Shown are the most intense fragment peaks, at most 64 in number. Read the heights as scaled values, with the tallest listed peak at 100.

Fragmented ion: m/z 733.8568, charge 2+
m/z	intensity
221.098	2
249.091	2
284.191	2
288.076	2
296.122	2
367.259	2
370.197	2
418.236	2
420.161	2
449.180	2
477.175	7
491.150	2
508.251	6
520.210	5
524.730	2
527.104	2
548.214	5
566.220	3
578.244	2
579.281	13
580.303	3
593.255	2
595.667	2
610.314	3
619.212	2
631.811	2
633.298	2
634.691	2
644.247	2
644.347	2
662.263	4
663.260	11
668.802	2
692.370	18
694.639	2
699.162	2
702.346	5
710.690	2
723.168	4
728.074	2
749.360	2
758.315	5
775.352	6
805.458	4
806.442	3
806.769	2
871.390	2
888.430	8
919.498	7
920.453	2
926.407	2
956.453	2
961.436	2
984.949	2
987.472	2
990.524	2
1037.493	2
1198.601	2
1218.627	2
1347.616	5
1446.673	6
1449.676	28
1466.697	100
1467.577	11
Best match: (pyro)-QHNNANIIAFGER, 99%
Formula: C63H95N21O20; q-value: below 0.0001
Ion assignments: 477.175 b_4 | 508.251 y_4 | 548.214 b_5 | 579.281 y_5 | 644.247 b_6-H2O | 662.263 b_6 | 692.370 y_6 | 758.315 b_7-NH3 | 775.352 b_7 | 805.458 y_7 | 871.390 b_8-NH3 | 888.430 b_8 | 919.498 y_8 | 990.524 y_9 | 1218.627 y_11

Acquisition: enzyme=trypsin.